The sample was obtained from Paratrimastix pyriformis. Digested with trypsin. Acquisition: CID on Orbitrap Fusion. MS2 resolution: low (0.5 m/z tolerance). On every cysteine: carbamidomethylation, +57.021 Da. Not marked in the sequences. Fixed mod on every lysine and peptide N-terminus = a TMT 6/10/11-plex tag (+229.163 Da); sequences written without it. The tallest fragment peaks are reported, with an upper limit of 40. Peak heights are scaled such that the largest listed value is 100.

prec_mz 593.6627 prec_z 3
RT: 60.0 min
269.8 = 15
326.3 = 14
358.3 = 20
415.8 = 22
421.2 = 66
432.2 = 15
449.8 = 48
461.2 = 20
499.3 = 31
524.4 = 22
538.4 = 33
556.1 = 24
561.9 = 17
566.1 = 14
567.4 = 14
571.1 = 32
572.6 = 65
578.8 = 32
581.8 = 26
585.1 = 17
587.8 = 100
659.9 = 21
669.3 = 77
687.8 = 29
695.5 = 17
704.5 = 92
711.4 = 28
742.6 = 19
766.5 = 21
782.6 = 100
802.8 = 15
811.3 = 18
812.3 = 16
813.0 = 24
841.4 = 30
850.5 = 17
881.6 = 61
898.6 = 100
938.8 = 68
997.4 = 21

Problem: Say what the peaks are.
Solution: 461.2: y4, 704.5: y6, 841.4: y7, 421.2: y7²⁺, 898.6: y8, 449.8: y8²⁺, 997.4: y9, 499.3: y9²⁺, 556.1: y10²⁺, 711.4: y13²⁺, 358.3: b1, 669.3: b4, 782.6: b5, 881.6: b6, 938.8: b7, 538.4: b8²⁺, 659.9: b10²⁺, 695.5: b11²⁺, 802.8: b13²⁺, 587.8: prec-H2O³⁺

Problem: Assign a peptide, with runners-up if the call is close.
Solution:
- QPTLLVGHDQATNR - high, 99%

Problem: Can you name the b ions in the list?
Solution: b1, b4, b5, b6, b7, b8, b10, b11 and b13.

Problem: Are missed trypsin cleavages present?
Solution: The peptide contains none.

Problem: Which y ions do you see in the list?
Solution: y4, y6, y7, y8, y9, y10 and y13.

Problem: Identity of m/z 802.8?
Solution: Ion b13²⁺ is the peak at m/z 802.8: the first 13 residues (QPTLLVGHDQATN), charge 2+.